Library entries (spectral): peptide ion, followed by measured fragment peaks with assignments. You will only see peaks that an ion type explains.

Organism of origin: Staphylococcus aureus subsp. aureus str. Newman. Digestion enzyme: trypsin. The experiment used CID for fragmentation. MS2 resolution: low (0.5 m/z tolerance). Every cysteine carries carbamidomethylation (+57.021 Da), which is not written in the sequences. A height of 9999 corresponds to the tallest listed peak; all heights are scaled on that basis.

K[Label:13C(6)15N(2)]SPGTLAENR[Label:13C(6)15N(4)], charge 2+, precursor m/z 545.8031
167.1 ... 690 (y1-H2O), 185.0 ... 1842 (y1)
410.3 ... 625 (y3-H2O), 425.3 ... 743 (y8-H2O++)
434.2 ... 2986 (y8++), 468.7 ... 637 (y9-H2O++)
499.4 ... 1054 (y4), 536.6 ... 9999 (p-H2O++)
792.5 ... 554 (b8), 867.5 ... 3847 (y8)
954.6 ... 1694 (y9)
ID confidence: very high, 99%

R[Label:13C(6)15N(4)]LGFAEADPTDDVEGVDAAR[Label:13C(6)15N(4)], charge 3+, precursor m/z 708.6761
327.2 ... 1065 (y3), 442.2 ... 2424 (y4)
541.3 ... 1332 (y5), 592.4 ... 1113 (b11++)
598.4 ... 6977 (y6), 627.9 ... 3520 (y12++)
649.9 ... 4404 (b12++), 684.5 ... 1199 (b6)
685.4 ... 1866 (y13++), 690.5 ... 5312 (b13-H2O++)
699.3 ... 8964 (b13++), 727.4 ... 9999 (y7)
754.8 ... 2282 (b14-H2O++), 763.8 ... 6562 (b14++)
792.5 ... 1551 (b15++), 826.6 ... 866 (y8)
842.0 ... 3955 (b16++), 870.5 ... 6240 (b8)
899.5 ... 1349 (b17++), 941.6 ... 1097 (y9)
1056.6 ... 1043 (y10)
ID confidence: very high, 99%